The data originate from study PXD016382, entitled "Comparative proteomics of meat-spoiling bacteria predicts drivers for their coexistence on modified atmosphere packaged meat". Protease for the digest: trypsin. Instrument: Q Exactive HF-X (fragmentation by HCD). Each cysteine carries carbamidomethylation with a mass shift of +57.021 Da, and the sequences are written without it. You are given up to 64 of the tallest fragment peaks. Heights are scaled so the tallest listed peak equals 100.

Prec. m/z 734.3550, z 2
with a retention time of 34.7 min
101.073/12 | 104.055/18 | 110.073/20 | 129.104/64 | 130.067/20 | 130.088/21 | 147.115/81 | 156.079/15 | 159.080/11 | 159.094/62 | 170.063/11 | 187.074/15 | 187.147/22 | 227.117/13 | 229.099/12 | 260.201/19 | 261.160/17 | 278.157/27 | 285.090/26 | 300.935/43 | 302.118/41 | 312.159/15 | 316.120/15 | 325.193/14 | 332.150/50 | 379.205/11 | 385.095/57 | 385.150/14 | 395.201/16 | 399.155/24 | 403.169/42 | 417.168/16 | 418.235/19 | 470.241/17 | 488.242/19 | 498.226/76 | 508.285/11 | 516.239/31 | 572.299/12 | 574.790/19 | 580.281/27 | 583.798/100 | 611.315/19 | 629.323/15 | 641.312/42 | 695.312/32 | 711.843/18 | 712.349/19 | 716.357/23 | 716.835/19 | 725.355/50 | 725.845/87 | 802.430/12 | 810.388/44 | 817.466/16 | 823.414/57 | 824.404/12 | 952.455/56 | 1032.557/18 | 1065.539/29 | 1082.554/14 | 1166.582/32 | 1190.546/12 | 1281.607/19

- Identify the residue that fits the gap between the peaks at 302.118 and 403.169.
  Observed difference: 101.051. Matching residue: threonine (T). Residue mass: 101.048.

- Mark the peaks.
  104.055 = imm. M | 129.104 = y1-H2O | 130.088 = y1-NH3 | 147.115 = y1 | 159.094 = imm. W | 278.157 = y2 | 302.118 = b2 | 379.205 = y3 | 385.150 = b3-H2O | 403.169 = b3 | 574.790 = y10-H2O++ | 580.281 = y5 | 583.798 = y10++ | 641.312 = y11++ | 695.312 = y6 | 725.355 = p-H2O++ | 725.845 = p-NH3++ | 823.414 = y7 | 952.455 = y8 | 1065.539 = y9 | 1166.582 = y10 | 1190.546 = b10 | 1281.607 = y11

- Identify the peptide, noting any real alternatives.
  WDTLEKDNSTMK (high, 99%)